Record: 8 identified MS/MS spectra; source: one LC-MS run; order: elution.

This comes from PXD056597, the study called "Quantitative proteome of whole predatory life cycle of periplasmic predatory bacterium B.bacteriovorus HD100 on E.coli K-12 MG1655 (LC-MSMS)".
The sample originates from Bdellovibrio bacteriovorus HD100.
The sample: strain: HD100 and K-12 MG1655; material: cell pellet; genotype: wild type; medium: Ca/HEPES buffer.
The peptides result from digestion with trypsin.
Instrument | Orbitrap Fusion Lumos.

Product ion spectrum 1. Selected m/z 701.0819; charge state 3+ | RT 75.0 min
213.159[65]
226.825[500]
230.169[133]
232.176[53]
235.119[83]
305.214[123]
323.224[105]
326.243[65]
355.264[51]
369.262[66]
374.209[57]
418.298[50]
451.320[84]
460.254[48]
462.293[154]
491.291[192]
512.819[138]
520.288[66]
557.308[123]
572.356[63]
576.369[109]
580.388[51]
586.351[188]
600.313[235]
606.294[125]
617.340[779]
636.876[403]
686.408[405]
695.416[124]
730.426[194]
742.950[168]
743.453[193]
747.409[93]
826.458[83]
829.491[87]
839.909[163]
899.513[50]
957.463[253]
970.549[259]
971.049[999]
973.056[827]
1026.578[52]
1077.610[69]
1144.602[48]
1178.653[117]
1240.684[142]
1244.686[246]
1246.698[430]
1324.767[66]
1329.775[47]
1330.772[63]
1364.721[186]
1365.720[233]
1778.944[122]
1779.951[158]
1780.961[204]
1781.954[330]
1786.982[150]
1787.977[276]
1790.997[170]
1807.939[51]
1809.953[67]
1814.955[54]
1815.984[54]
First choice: (tmtpro)-K(tmtpro)GETFTVLPPTFR
P(correct): 0.99
Molecular formula: C86[13C]14H159N19[15N]4O25 | Calculated mass: 2100.2229 Da | Error: +0.5 ppm | Bonds covered: 8 of 12 | Protein: Phenylalanine--tRNA ligase beta subunit (pheT, Q6MMJ1)
Identified fragments:
213.159[65] = ?
226.825[500] = ?
230.169[133] = ?
232.176[53] = ?
235.119[83] = ?
305.214[123] = tag ion
323.224[105] = ?
326.243[65] = ?
355.264[51] = ?
369.262[66] = b1²⁺
374.209[57] = ?
418.298[50] = ?
451.320[84] = ?
460.254[48] = ?
462.293[154] = b3²⁺
491.291[192] = ?
512.819[138] = b4²⁺
520.288[66] = y4
557.308[123] = ?
572.356[63] = ?
576.369[109] = ?
580.388[51] = ?
586.351[188] = b5²⁺
600.313[235] = y5-NH3
606.294[125] = ?
617.340[779] = y5
636.876[403] = b6²⁺
686.408[405] = b7²⁺
695.416[124] = ?
730.426[194] = y6
742.950[168] = b8²⁺
743.453[193] = b8²⁺+i
747.409[93] = ?
826.458[83] = ?
829.491[87] = y7
839.909[163] = ?
899.513[50] = ?
957.463[253] = ?
970.549[259] = ?
971.049[999] = ?
973.056[827] = ?
1026.578[52] = ?
1077.610[69] = y9
1144.602[48] = ?
1178.653[117] = y10
1240.684[142] = ?
1244.686[246] = ?
1246.698[430] = ?
1324.767[66] = ?
1329.775[47] = ?
1330.772[63] = ?
1364.721[186] = y12
1365.720[233] = y12+i
1778.944[122] = ?
1779.951[158] = ?
1780.961[204] = ?
1781.954[330] = ?
1786.982[150] = ?
1787.977[276] = ?
1790.997[170] = ?
1807.939[51] = ?
1809.953[67] = ?
1814.955[54] = ?
1815.984[54] = ?

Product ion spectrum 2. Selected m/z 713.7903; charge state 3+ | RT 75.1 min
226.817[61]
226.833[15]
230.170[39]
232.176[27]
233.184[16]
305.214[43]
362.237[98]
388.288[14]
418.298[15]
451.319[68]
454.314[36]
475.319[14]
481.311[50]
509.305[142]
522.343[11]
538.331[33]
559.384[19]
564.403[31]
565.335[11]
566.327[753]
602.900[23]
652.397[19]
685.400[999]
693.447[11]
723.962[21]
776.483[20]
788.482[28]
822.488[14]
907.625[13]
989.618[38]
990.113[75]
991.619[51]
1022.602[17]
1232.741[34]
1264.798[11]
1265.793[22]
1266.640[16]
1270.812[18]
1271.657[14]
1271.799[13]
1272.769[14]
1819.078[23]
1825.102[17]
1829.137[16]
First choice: (tmtpro)-GIK(tmtpro)PLSLEEIK(tmtpro)
P(correct): 0.90
Molecular formula: C80[13C]21H174N16[15N]6O26 | Calculated mass: 2138.3496 Da | Error: -0.3 ppm | Bonds covered: 9 of 10 | Protein: Methionine aminopeptidase (map, Q6MNC1)
Identified fragments:
226.817[61] = ?
226.833[15] = ?
230.170[39] = ?
232.176[27] = ?
233.184[16] = ?
305.214[43] = tag ion
362.237[98] = b1
388.288[14] = ?
418.298[15] = ?
451.319[68] = y1
454.314[36] = b3²⁺
475.319[14] = b2
481.311[50] = ?
509.305[142] = ?
522.343[11] = ?
538.331[33] = ?
559.384[19] = b5²⁺
564.403[31] = y2
565.335[11] = ?
566.327[753] = ?
602.900[23] = b6²⁺
652.397[19] = ?
685.400[999] = ?
693.447[11] = y3
723.962[21] = b8²⁺
776.483[20] = ?
788.482[28] = b9²⁺
822.488[14] = y4
907.625[13] = b3
989.618[38] = ?
990.113[75] = ?
991.619[51] = ?
1022.602[17] = y6
1232.741[34] = y8
1264.798[11] = ?
1265.793[22] = ?
1266.640[16] = ?
1270.812[18] = ?
1271.657[14] = ?
1271.799[13] = ?
1272.769[14] = ?
1819.078[23] = ?
1825.102[17] = ?
1829.137[16] = ?

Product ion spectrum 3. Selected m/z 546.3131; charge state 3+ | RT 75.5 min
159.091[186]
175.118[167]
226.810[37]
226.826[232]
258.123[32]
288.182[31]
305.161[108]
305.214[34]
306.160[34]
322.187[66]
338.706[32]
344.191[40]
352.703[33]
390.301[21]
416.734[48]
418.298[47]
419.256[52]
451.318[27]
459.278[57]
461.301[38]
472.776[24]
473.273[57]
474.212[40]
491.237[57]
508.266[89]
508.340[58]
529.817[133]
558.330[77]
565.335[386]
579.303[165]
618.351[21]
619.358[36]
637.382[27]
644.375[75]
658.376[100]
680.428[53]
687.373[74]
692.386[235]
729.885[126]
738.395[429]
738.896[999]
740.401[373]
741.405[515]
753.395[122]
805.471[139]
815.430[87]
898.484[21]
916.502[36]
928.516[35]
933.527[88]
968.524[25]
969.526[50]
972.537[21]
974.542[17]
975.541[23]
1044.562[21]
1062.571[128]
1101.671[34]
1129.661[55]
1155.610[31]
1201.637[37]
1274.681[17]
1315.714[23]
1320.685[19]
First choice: (tmtpro)-NREQILAWFR
P(correct): 0.99
Molecular formula: C69[13C]7H118N20[15N]2O18 | Calculated mass: 1635.9170 Da | Error: +0.3 ppm | Bonds covered: 9 of 9 | Protein: PLD phosphodiesterase domain-containing protein (Bd3603, Q6MHE6)
Identified fragments:
159.091[186] = W immonium
175.118[167] = y1
226.810[37] = ?
226.826[232] = ?
258.123[32] = internal-AW
288.182[31] = b2²⁺
305.161[108] = y2-NH3
305.214[34] = tag ion
306.160[34] = ?
322.187[66] = y2
338.706[32] = ?
344.191[40] = b3-NH3²⁺
352.703[33] = b3²⁺
390.301[21] = ?
416.734[48] = b4²⁺
418.298[47] = ?
419.256[52] = b1
451.318[27] = ?
459.278[57] = ?
461.301[38] = ?
472.776[24] = ?
473.273[57] = b5²⁺
474.212[40] = ?
491.237[57] = y3-NH3
508.266[89] = y3
508.340[58] = ?
529.817[133] = b6²⁺
558.330[77] = b2-NH3
565.335[386] = b7²⁺
579.303[165] = y4
618.351[21] = ?
619.358[36] = ?
637.382[27] = ?
644.375[75] = ?
658.376[100] = b8²⁺
680.428[53] = ?
687.373[74] = b3-NH3
692.386[235] = y5
729.885[126] = ?
738.395[429] = ?
738.896[999] = ?
740.401[373] = ?
741.405[515] = ?
753.395[122] = ?
805.471[139] = y6
815.430[87] = b4-NH3
898.484[21] = ?
916.502[36] = y7-NH3
928.516[35] = b5-NH3
933.527[88] = y7
968.524[25] = ?
969.526[50] = ?
972.537[21] = ?
974.542[17] = ?
975.541[23] = ?
1044.562[21] = y8-H2O
1062.571[128] = y8
1101.671[34] = a7
1129.661[55] = b7
1155.610[31] = ?
1201.637[37] = y9-NH3
1274.681[17] = ?
1315.714[23] = ?
1320.685[19] = ?

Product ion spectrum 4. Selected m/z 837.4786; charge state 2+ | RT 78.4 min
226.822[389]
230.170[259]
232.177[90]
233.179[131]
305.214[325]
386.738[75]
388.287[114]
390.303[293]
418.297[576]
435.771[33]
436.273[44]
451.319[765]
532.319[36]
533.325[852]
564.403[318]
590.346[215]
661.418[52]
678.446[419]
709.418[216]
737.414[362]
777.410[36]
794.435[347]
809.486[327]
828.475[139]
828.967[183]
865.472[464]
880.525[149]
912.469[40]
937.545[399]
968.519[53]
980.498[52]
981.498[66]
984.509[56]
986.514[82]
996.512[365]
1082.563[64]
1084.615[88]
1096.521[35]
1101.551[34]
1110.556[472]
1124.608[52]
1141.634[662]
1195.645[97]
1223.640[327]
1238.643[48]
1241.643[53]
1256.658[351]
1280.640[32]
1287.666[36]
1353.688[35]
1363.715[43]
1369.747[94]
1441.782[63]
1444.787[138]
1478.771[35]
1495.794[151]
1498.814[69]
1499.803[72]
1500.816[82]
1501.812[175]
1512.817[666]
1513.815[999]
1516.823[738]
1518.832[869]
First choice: (tmtpro)-IDGFGAMNLK(tmtpro)
P(correct): 0.99
Molecular formula: C63[13C]14H126N14[15N]4O20S | Calculated mass: 1672.9468 Da | Error: -2.5 ppm | Bonds covered: 9 of 9 | Protein: Alkylphosphonate utilization operon protein (phnA, Q6MJW4)
Identified fragments:
226.822[389] = ?
230.170[259] = ?
232.177[90] = ?
233.179[131] = ?
305.214[325] = tag ion
386.738[75] = ?
388.287[114] = ?
390.303[293] = a1
418.297[576] = b1
435.771[33] = ?
436.273[44] = ?
451.319[765] = y1
532.319[36] = ?
533.325[852] = b2
564.403[318] = y2
590.346[215] = b3
661.418[52] = y3-NH3
678.446[419] = y3
709.418[216] = a4
737.414[362] = b4
777.410[36] = ?
794.435[347] = b5
809.486[327] = y4
828.475[139] = precursor-H2O²⁺
828.967[183] = precursor-NH3²⁺
865.472[464] = b6
880.525[149] = y5
912.469[40] = ?
937.545[399] = y6
968.519[53] = a7
980.498[52] = ?
981.498[66] = ?
984.509[56] = ?
986.514[82] = ?
996.512[365] = b7
1082.563[64] = a8
1084.615[88] = y7
1096.521[35] = ?
1101.551[34] = ?
1110.556[472] = b8
1124.608[52] = y8-NH3
1141.634[662] = y8
1195.645[97] = a9
1223.640[327] = b9
1238.643[48] = y9-H2O
1241.643[53] = ?
1256.658[351] = y9
1280.640[32] = ?
1287.666[36] = ?
1353.688[35] = ?
1363.715[43] = ?
1369.747[94] = ?
1441.782[63] = ?
1444.787[138] = ?
1478.771[35] = ?
1495.794[151] = ?
1498.814[69] = ?
1499.803[72] = ?
1500.816[82] = ?
1501.812[175] = ?
1512.817[666] = ?
1513.815[999] = ?
1516.823[738] = ?
1518.832[869] = ?

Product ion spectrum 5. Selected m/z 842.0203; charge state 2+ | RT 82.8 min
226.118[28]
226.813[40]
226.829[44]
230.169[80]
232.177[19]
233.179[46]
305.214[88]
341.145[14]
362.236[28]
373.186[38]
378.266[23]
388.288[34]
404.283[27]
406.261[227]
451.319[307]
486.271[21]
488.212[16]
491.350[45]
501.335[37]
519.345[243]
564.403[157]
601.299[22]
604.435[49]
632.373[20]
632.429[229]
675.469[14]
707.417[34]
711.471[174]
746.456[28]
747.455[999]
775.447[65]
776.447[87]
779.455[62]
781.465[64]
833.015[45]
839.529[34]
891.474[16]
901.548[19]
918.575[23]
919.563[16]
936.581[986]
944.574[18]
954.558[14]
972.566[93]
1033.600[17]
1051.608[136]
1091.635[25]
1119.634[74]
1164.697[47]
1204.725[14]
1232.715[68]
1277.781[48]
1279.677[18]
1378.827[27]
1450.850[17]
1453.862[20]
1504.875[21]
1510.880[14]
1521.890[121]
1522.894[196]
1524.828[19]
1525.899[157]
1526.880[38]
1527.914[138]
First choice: (tmtpro)-TLIDPQFLK(tmtpro)
P(correct): 0.99
Molecular formula: C67[13C]14H133N13[15N]4O20 | Calculated mass: 1682.0264 Da | Error: -0.2 ppm | Bonds covered: 8 of 8 | Protein: PotD protein (potD, Q6MN45)
Identified fragments:
226.118[28] = internal-PQ
226.813[40] = ?
226.829[44] = ?
230.169[80] = ?
232.177[19] = ?
233.179[46] = ?
305.214[88] = tag ion
341.145[14] = internal-DPQ
362.236[28] = ?
373.186[38] = internal-PQF
378.266[23] = a1
388.288[34] = ?
404.283[27] = ?
406.261[227] = b1
451.319[307] = y1
486.271[21] = internal-PQFL
488.212[16] = internal-DPQF
491.350[45] = a2
501.335[37] = b2-H2O
519.345[243] = b2
564.403[157] = y2
601.299[22] = ?
604.435[49] = a3
632.373[20] = ?
632.429[229] = b3
675.469[14] = ?
707.417[34] = ?
711.471[174] = y3
746.456[28] = ?
747.455[999] = b4
775.447[65] = ?
776.447[87] = ?
779.455[62] = ?
781.465[64] = ?
833.015[45] = precursor-H2O²⁺
839.529[34] = y4
891.474[16] = ?
901.548[19] = ?
918.575[23] = ?
919.563[16] = y5-NH3
936.581[986] = y5
944.574[18] = a6
954.558[14] = b6-H2O
972.566[93] = b6
1033.600[17] = y6-H2O
1051.608[136] = y6
1091.635[25] = a7
1119.634[74] = b7
1164.697[47] = y7
1204.725[14] = a8
1232.715[68] = b8
1277.781[48] = y8
1279.677[18] = ?
1378.827[27] = ?
1450.850[17] = ?
1453.862[20] = ?
1504.875[21] = ?
1510.880[14] = ?
1521.890[121] = ?
1522.894[196] = ?
1524.828[19] = ?
1525.899[157] = ?
1526.880[38] = ?
1527.914[138] = ?

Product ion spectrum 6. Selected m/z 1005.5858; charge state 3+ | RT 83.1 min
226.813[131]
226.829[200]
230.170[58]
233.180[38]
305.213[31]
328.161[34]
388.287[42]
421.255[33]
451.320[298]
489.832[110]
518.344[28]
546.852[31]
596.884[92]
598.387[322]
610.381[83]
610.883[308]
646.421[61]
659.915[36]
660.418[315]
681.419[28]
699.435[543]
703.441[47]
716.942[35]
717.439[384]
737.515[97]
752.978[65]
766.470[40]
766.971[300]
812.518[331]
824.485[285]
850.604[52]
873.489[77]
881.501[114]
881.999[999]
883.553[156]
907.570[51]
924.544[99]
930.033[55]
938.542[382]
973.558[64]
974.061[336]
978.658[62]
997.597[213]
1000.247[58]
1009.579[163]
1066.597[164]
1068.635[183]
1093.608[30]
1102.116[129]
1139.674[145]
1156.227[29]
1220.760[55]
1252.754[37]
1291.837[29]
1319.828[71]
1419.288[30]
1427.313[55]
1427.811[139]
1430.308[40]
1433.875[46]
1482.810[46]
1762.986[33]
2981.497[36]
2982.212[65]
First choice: (tmtpro)-K(tmtpro)LQGGQVNVDDLAANALTFK(tmtpro)
P(correct): 0.99
Molecular formula: C116[13C]21H227N29[15N]6O39 | Calculated mass: 3013.7382 Da | Error: -0.9 ppm | Bonds covered: 19 of 19 | Protein: Alanine--tRNA ligase (alaS, P61698)
Identified fragments:
226.813[131] = ?
226.829[200] = ?
230.170[58] = ?
233.180[38] = ?
305.213[31] = tag ion
328.161[34] = internal-AANA
388.287[42] = ?
421.255[33] = ?
451.320[298] = y1
489.832[110] = b3²⁺
518.344[28] = b4²⁺
546.852[31] = b5²⁺
596.884[92] = ?
598.387[322] = y2
610.381[83] = ?
610.883[308] = b6²⁺
646.421[61] = ?
659.915[36] = ?
660.418[315] = b7²⁺
681.419[28] = y3-H2O
699.435[543] = y3
703.441[47] = ?
716.942[35] = ?
717.439[384] = b8²⁺
737.515[97] = b1
752.978[65] = ?
766.470[40] = ?
766.971[300] = b9²⁺
812.518[331] = y4
824.485[285] = b10²⁺
850.604[52] = b2
873.489[77] = b11-NH3²⁺
881.501[114] = ?
881.999[999] = b11²⁺
883.553[156] = y5
907.570[51] = ?
924.544[99] = ?
930.033[55] = b12-NH3²⁺
938.542[382] = b12²⁺
973.558[64] = ?
974.061[336] = b13²⁺
978.658[62] = b3
997.597[213] = y6
1000.247[58] = ?
1009.579[163] = b14²⁺
1066.597[164] = b15²⁺
1068.635[183] = y7
1093.608[30] = b16-NH3²⁺
1102.116[129] = b16²⁺
1139.674[145] = y8
1156.227[29] = ?
1220.760[55] = b6
1252.754[37] = y9
1291.837[29] = a7
1319.828[71] = b7
1419.288[30] = ?
1427.313[55] = ?
1427.811[139] = ?
1430.308[40] = ?
1433.875[46] = b8
1482.810[46] = y11
1762.986[33] = b11
2981.497[36] = ?
2982.212[65] = ?

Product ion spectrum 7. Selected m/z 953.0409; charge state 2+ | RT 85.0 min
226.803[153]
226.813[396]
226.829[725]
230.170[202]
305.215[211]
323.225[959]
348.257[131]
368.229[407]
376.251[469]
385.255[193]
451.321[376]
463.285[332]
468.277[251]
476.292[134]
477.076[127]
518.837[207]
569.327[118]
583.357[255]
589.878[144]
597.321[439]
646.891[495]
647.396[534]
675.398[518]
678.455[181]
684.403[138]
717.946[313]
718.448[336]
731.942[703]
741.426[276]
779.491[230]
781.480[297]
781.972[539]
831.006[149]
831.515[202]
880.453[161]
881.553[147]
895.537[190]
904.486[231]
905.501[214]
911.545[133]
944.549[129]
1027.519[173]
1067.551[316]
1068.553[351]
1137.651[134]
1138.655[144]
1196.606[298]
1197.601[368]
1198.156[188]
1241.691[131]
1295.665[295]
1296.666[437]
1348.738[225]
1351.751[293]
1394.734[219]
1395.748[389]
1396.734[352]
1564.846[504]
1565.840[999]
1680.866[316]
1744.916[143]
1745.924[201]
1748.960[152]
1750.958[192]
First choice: (tmtpro)-YEPWFVSQIK(tmtpro)
P(correct): 0.90
Molecular formula: C80[13C]14H139N15[15N]4O22 | Calculated mass: 1904.0693 Da | Error: -1.1 ppm | Bonds covered: 6 of 9 | Protein: Large ribosomal subunit protein uL3 (rplC, Q6MJ15)
Identified fragments:
226.803[153] = ?
226.813[396] = ?
226.829[725] = ?
230.170[202] = ?
305.215[211] = tag ion
323.225[959] = ?
348.257[131] = ?
368.229[407] = ?
376.251[469] = ?
385.255[193] = ?
451.321[376] = y1
463.285[332] = ?
468.277[251] = b1
476.292[134] = ?
477.076[127] = ?
518.837[207] = ?
569.327[118] = a2
583.357[255] = ?
589.878[144] = ?
597.321[439] = b2
646.891[495] = ?
647.396[534] = ?
675.398[518] = ?
678.455[181] = ?
684.403[138] = ?
717.946[313] = ?
718.448[336] = ?
731.942[703] = ?
741.426[276] = ?
779.491[230] = y4
781.480[297] = ?
781.972[539] = ?
831.006[149] = ?
831.515[202] = ?
880.453[161] = b4
881.553[147] = ?
895.537[190] = ?
904.486[231] = ?
905.501[214] = ?
911.545[133] = ?
944.549[129] = ?
1027.519[173] = b5
1067.551[316] = ?
1068.553[351] = ?
1137.651[134] = ?
1138.655[144] = ?
1196.606[298] = ?
1197.601[368] = ?
1198.156[188] = ?
1241.691[131] = ?
1295.665[295] = ?
1296.666[437] = ?
1348.738[225] = ?
1351.751[293] = ?
1394.734[219] = ?
1395.748[389] = ?
1396.734[352] = ?
1564.846[504] = ?
1565.840[999] = ?
1680.866[316] = ?
1744.916[143] = ?
1745.924[201] = ?
1748.960[152] = ?
1750.958[192] = ?

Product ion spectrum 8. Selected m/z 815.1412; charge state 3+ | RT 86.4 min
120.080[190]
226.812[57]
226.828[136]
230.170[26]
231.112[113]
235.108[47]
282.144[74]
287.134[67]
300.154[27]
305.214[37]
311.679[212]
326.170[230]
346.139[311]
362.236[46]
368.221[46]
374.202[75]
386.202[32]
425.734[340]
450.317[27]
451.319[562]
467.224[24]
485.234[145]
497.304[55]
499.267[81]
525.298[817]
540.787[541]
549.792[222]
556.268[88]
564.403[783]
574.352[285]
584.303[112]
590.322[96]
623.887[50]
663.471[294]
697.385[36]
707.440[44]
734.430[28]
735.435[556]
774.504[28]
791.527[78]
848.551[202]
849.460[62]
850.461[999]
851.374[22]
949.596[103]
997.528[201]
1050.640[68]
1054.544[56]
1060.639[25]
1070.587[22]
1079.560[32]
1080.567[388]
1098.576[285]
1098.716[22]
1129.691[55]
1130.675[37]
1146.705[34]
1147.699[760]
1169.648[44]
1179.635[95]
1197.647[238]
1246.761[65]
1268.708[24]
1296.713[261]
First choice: (tmtpro)-GYPLDFTVVPTTGQVLK(tmtpro)
P(correct): 0.99
Molecular formula: C102[13C]14H185N21[15N]4O31 | Calculated mass: 2442.4019 Da | Error: -0.1 ppm | Bonds covered: 15 of 16 | Protein: Cell wall surface anchor family protein (Bd2582, Q6MK32)
Identified fragments:
120.080[190] = F immonium
226.812[57] = ?
226.828[136] = ?
230.170[26] = ?
231.112[113] = ?
235.108[47] = ?
282.144[74] = internal-PTT-H2O
287.134[67] = internal-TGQ
300.154[27] = internal-PTT
305.214[37] = tag ion
311.679[212] = ?
326.170[230] = internal-PLD
346.139[311] = ?
362.236[46] = b1
368.221[46] = ?
374.202[75] = ?
386.202[32] = internal-TGQV
425.734[340] = ?
450.317[27] = ?
451.319[562] = y1
467.224[24] = ?
485.234[145] = internal-PTTGQ
497.304[55] = a2
499.267[81] = ?
525.298[817] = b2
540.787[541] = ?
549.792[222] = ?
556.268[88] = ?
564.403[783] = y2
574.352[285] = y8²⁺
584.303[112] = internal-PTTGQV
590.322[96] = ?
623.887[50] = y9²⁺
663.471[294] = y3
697.385[36] = ?
707.440[44] = a4
734.430[28] = ?
735.435[556] = b4
774.504[28] = y4-NH3
791.527[78] = y4
848.551[202] = y5
849.460[62] = ?
850.461[999] = b5
851.374[22] = ?
949.596[103] = y6
997.528[201] = b6
1050.640[68] = y7
1054.544[56] = ?
1060.639[25] = ?
1070.587[22] = a7
1079.560[32] = ?
1080.567[388] = b7-H2O
1098.576[285] = b7
1098.716[22] = ?
1129.691[55] = y8-H2O
1130.675[37] = y8-NH3
1146.705[34] = ?
1147.699[760] = y8
1169.648[44] = a8
1179.635[95] = b8-H2O
1197.647[238] = b8
1246.761[65] = y9
1268.708[24] = ?
1296.713[261] = b9